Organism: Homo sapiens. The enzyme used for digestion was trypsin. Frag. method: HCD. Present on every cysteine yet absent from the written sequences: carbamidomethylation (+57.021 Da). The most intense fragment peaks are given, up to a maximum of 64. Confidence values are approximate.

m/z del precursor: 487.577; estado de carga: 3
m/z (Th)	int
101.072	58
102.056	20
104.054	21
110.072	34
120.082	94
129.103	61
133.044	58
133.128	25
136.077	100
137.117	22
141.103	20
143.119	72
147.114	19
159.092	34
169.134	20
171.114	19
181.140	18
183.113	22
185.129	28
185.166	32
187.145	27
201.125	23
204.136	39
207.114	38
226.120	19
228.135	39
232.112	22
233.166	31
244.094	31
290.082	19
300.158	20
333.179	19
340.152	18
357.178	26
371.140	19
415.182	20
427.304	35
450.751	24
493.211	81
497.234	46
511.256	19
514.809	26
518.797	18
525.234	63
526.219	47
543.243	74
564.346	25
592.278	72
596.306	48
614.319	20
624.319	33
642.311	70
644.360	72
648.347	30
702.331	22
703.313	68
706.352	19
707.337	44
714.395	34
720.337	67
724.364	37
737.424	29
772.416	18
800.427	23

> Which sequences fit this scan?
1) QDLADVVQVCEGK | confident

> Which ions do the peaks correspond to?
147.114 -> y1 +K | 204.136 -> y2 +G | 333.179 -> y3 +E | 493.211 -> y4 +C | 592.278 -> y5 +V | 720.337 -> y6 +Q | 244.094 -> b2 +QD | 357.178 -> b3 +L | 543.243 -> b5 +AD | 642.311 -> b6 +V | 129.103 -> y1-H2O | 702.331 -> y6-H2O | 703.313 -> y6-NH3 | 340.152 -> b3-NH3 | 525.234 -> b5-H2O | 526.219 -> b5-NH3 | 101.072 -> a1 | 614.319 -> a6 | 300.158 -> int DLA | 415.182 -> int DLAD | 102.056 -> Imm-E | 133.044 -> Imm-C(cam)